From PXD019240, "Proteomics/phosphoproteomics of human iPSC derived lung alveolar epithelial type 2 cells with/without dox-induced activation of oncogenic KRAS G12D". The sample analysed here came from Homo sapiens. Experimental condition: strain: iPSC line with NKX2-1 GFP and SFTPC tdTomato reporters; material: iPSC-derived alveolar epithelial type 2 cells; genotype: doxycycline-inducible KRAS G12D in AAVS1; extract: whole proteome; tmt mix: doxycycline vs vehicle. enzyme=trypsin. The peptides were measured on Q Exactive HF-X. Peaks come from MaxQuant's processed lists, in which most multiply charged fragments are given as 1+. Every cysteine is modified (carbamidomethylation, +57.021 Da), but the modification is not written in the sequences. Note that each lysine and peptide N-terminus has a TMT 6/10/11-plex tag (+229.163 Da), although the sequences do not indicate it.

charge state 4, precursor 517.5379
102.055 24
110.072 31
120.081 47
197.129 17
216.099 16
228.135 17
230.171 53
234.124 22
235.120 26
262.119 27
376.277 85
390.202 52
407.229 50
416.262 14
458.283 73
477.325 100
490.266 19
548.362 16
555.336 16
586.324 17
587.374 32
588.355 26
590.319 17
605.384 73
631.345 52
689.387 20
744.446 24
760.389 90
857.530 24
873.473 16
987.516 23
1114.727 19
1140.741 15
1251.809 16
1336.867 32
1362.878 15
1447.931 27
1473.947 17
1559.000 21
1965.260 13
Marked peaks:
- Imm-E, 102.055
- Imm-F, 120.081
- int NT, 216.099
- int IN, 228.135
- intact tag, 230.171
- int NF-CO, 234.124
- int NF, 262.119
- y1, 376.277
- b1, 390.202
- y6-H2O++, 458.283
- y2, 477.325
- a2, 490.266
- y3-H2O, 587.374
- y3-NH3, 588.355
- y3, 605.384
- b3, 631.345
- b4, 760.389
- b5, 873.473
- b6, 987.516
Likeliest peptide: CQLEINFNTLQTK, confident, 99%
PTMs: only the fixed ones; Chemical formula: C85[13C]8H153N21[15N]2O27S; Monoisotopic mass: 2066.1236 Da; Error: -0.5 ppm; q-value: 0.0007; Residues the ladder does not order: Q2-L3, F7-L10